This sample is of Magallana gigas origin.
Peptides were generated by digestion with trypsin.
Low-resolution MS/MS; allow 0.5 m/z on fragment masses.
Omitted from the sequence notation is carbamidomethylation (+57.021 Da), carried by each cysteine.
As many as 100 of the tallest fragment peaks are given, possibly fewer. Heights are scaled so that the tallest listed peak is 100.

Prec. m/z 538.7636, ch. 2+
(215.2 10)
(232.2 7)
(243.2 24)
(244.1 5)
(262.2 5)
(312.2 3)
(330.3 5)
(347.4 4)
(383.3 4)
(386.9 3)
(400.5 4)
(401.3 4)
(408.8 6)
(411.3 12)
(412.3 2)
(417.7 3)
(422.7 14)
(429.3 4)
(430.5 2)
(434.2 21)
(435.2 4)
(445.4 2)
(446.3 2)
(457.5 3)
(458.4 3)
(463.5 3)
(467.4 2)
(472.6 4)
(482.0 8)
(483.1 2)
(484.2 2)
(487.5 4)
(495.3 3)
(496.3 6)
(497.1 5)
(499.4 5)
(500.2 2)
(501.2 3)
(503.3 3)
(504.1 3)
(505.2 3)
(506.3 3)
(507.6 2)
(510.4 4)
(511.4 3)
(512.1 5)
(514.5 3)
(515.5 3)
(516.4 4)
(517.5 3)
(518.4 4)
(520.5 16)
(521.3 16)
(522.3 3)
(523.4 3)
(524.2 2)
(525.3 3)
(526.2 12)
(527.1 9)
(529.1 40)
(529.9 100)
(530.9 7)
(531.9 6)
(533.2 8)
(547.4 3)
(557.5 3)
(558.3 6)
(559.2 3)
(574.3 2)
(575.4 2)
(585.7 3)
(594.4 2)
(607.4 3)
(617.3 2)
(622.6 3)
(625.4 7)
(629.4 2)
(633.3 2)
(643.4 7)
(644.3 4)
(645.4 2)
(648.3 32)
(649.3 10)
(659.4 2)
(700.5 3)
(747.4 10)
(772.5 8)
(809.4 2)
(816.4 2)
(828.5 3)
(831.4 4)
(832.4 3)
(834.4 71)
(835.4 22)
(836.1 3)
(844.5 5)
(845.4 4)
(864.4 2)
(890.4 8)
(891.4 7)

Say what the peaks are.
232.2 = y2, 434.2 = y4, 533.2 = y5, 648.3 = y6, 747.4 = y7, 834.4 = y8, 243.2 = b2, 429.3 = b4, 643.4 = b6, 816.4 = y8-H2O, 312.2 = b3-H2O, 411.3 = b4-H2O, 526.2 = b5-H2O, 625.4 = b6-H2O, 215.2 = a2 or y2-NH3, 529.9 = parent-H2O²⁺, 412.3 = b4-H2O 13C, 435.2 = y4 13C, 649.3 = y6 13C, 835.4 = y8 13C

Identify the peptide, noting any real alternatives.
LESVDVSDGR, 99%

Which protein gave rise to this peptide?
Mitochondrial inner membrane protease subunit 2 (CGI_10017216, K1QRP6), residues 172 to 181; number of other genes with the same peptide: 1.

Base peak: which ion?
m/z 529.9 is labelled parent-H2O²⁺, which refers to the whole peptide after loss of water.